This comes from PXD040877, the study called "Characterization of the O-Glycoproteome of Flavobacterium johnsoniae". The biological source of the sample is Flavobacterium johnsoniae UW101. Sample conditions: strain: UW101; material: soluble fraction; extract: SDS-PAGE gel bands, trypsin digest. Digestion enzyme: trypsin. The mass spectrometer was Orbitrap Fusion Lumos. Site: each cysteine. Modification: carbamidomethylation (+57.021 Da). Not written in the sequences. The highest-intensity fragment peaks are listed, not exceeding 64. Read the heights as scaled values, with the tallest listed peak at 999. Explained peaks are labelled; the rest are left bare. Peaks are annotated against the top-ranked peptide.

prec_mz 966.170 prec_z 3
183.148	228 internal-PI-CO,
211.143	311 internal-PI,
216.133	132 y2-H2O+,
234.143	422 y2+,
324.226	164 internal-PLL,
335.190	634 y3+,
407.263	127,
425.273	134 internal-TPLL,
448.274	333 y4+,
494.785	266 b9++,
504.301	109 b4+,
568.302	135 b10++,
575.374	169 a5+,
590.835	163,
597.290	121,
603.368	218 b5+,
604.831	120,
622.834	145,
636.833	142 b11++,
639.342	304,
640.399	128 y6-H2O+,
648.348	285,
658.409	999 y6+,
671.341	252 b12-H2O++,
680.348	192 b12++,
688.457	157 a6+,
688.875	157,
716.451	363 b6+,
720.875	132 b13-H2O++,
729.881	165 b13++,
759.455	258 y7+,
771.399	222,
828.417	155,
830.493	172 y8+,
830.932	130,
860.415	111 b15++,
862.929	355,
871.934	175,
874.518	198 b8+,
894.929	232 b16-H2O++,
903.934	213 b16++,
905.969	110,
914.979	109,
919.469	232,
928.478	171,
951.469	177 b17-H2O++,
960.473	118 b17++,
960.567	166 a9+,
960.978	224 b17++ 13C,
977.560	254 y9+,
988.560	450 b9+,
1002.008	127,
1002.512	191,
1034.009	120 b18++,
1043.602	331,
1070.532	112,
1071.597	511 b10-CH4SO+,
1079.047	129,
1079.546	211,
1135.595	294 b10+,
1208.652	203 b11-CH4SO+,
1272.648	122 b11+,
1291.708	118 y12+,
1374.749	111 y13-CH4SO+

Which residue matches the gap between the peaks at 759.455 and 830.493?
The distance between the peaks is 71.038, which fits the residue mass of alanine (A), 71.037.

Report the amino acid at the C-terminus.
It is lysine (K).

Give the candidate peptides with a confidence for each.
#1 RPIHVISANM[Oxidation]HSVM[Oxidation]NSIFATPLLTSK	0.99

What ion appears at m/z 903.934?
The ion observed at m/z 903.934 is b16++. It represents the first 16 residues (RPIHVISANMHSVMNS), charge 2+.

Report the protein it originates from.
Uncharacterized protein (Fjoh_1028, A5FL55), residues 287 to 312.